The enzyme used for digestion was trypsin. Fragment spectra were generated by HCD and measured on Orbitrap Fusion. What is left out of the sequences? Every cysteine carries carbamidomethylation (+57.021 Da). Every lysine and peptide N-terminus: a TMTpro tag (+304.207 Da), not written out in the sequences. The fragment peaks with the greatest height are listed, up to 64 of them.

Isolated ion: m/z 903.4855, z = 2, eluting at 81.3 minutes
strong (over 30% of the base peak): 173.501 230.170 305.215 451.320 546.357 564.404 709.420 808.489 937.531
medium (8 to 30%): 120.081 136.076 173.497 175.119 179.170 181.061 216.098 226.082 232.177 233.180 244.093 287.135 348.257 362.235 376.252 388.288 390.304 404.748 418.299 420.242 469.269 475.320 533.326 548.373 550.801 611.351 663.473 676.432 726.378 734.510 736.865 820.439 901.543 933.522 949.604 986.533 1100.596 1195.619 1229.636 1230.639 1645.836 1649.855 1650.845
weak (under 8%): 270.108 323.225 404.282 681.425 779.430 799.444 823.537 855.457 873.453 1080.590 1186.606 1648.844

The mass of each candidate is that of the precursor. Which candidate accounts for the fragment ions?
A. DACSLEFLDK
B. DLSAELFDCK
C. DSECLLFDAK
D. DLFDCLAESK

Pick B, DLSAELFDCK.

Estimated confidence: 99%
Assigned peaks:
| m/z | ion |
|---|---|
| 451.320 | y1 |
| 611.351 | y2 |
| 726.378 | y3 |
| 873.453 | y4 |
| 986.533 | y5 |
| 1186.606 | y7 |
| 420.242 | b1 |
| 533.326 | b2 |
| 820.439 | b5 |
| 933.522 | b6 |
| 1080.590 | b7 |
| 1195.619 | b8 |
| 120.081 | imm(F) |
| 305.215 | cleaved tag |